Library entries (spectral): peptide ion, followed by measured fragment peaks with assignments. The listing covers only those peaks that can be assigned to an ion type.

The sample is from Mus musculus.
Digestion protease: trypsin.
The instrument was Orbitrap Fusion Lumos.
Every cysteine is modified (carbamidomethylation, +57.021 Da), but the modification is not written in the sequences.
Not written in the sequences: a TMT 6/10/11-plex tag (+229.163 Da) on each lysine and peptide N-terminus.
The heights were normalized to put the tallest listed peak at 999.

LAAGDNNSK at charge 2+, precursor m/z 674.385
230.170  999 (whole tag),
315.259  171 (a1),
343.254  287 (b1),
376.276  155 (y1),
386.296  41 (a2),
414.291  205 (b2),
463.307  102 (y2),
485.328  98 (b3),
542.349  31 (b4),
577.349  31 (y3),
657.377  133 (b5),
691.394  124 (y4),
863.441  59 (y6),
885.466  33 (b7),
934.478  51 (y7),
1005.515  82 (y8)
How sure: almost certain